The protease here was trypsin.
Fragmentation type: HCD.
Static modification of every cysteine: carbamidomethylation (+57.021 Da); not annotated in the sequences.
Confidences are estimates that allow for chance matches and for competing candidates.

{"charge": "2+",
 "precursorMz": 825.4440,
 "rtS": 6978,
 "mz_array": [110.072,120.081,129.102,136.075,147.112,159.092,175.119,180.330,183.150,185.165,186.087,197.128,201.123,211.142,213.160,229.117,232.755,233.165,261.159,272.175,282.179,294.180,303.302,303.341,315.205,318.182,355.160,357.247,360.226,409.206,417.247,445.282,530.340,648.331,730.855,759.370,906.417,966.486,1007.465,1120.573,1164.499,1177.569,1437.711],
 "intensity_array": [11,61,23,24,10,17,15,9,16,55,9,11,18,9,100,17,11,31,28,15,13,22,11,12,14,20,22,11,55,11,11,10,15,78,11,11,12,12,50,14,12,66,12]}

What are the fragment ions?
b2 at 213.16, y6 at 648.33, y11 at 1177.57, Imm-F at 120.08, b3 at 360.23, a2 at 185.17, y9 at 1007.47, int(IF-CO) at 233.17, int(IF) at 261.16, y1-H2O at 129.10, int(PAAD) at 355.16, y2 at 294.18, int(FLG) at 318.18, y13 at 1437.71, y8 at 906.42, y3 at 409.21, y7-H2O at 759.37, y1 at 147.11

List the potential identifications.
1. VIFLGLTEEPAADFK, very strong, 99%

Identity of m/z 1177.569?
At m/z 1177.569: y11, corresponding to the last 11 residues (GLTEEPAADFK), charge 1+.

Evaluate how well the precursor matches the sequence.
The error is +1.3 ppm, given a calculated m/z of 825.4429.